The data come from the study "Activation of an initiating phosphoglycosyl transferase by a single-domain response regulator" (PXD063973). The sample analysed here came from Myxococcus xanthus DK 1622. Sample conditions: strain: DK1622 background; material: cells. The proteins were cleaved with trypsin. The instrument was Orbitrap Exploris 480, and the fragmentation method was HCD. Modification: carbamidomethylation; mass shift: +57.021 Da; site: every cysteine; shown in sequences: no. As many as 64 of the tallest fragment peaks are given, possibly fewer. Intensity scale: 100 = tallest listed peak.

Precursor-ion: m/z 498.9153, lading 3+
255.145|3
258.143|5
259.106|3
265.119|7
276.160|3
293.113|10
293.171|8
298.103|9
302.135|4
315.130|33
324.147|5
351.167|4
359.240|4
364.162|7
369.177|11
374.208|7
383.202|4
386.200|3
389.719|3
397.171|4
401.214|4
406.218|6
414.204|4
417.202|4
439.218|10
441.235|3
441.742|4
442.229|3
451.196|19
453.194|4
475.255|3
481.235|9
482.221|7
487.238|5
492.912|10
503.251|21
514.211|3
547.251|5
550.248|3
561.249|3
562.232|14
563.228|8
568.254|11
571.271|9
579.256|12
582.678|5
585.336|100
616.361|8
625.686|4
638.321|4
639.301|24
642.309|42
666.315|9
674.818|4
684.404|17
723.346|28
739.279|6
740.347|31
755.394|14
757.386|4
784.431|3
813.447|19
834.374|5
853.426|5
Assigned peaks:
276.16: y2
439.22: y3
568.25: y4
639.30: y5
740.35: y6
853.43: y7
442.23: b4
571.27: b5
642.31: b6
755.39: b7
674.82: b12++
258.14: y2-H2O
550.25: y4-H2O
492.91: precursor-H2O+++
302.14: internal-TEA
514.21: internal-PDTEA
Peptide call: KPDTEALTAEYEK [very high, 99%]
PTMs: none; Formula: C65H103N15O25; Monoisotopic mass: 1493.7250 Da; Error: -0.6 ppm; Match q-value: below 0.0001; Observed mass: 1493.724 Da
Looks chimeric with: PIYEYSCQSCGK/3 at m/z 497.88, with y3 364.16, b3 374.21, y4 451.20, b4 503.25, y5 579.26, b5 666.32